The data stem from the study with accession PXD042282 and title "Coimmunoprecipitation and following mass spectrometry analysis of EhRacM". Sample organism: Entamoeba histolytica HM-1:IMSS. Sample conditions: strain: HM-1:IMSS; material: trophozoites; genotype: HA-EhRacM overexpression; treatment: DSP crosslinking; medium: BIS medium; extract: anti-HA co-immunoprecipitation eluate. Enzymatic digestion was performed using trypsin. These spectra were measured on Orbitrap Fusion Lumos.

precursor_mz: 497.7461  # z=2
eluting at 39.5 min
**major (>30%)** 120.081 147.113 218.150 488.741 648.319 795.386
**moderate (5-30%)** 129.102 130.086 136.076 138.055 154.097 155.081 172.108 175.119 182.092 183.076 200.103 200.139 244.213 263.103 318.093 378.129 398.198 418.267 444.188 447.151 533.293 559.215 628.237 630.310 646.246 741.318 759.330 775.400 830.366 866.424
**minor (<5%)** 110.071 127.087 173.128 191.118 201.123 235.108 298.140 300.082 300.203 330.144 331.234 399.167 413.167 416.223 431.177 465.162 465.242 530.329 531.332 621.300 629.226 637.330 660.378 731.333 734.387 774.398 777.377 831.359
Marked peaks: 147.113 y1, 218.150 y2, 331.234 y3, 418.267 y4, 533.293 y5, 648.319 y6, 795.386 y7, 398.198 y7^2, 866.424 y8, 200.103 b2, 129.102 y1-H2O, 130.086 y1-NH3, 200.139 y2-H2O, 201.123 y2-NH3, 630.310 y6-H2O, 777.377 y7-H2O, 182.092 b2-H2O, 183.076 b2-NH3, 330.144 b3-NH3, 444.188 b4-H2O, 559.215 b5-H2O, 646.246 b6-H2O, 759.330 b7-H2O, 830.366 b8-H2O, 831.359 b8-NH3, 172.108 a2, 488.741 precursor-H2O^2, 235.108 FD-CO internal, 263.103 FD internal, 300.082 DDS-H2O internal, 318.093 DDS internal, 378.129 FDD internal, 431.177 DDSI internal, 465.162 FDDS internal, 120.081 immonium F
Proposed sequence: QAFDDSIAK - 0.99
Formula: C43H67N11O16
Calculated mass: 993.4767 Da
Precursor mass error: +0.9 ppm
Share of listed intensity explained: 77%
Bond coverage: 8 of 8
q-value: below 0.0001
Protein match: 14-3-3 protein 3 (EHI_006810, P42650)
Organism: Entamoeba histolytica
Measured neutral mass: 993.478 Da
Residues whose order the peaks leave open: none